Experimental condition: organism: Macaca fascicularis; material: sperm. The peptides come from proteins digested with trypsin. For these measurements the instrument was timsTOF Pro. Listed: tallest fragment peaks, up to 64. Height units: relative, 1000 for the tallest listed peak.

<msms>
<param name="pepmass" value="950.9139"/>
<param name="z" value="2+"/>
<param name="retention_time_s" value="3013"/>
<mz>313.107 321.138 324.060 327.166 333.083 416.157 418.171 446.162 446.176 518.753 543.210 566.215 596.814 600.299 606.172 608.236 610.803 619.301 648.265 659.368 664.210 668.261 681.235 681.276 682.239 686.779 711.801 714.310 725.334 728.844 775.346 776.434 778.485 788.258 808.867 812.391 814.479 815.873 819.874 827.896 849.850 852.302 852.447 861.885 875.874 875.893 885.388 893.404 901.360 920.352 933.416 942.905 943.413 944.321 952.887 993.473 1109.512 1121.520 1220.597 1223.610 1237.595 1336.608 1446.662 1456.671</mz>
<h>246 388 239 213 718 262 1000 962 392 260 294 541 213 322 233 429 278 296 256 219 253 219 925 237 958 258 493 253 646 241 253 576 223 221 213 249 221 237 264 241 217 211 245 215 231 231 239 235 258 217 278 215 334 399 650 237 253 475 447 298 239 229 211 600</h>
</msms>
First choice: DC[+57.0215]GIPLSHLQVDGGMTSN
Chance of being right: 99%
Close rivals: -
Mods: carbamidomethylation on C2
Backbone bonds with an ion: 10 of 17
Precursor neutral mass: 1899.813 Da
Specificity: one end was not made by the enzyme
Stretches of unproven order: C2-G3, L6-L9, T16-N18
Marked peaks:
321.138  y3
333.083  b3
418.171  a4
446.162  b4
543.210  b5
566.215  y6
610.803  b11^2
664.210  y7-17
681.235  y7
725.334  b14^2
875.893  b17-18^2
893.404  y17^2
993.473  b9
1121.520  b10
1220.597  b11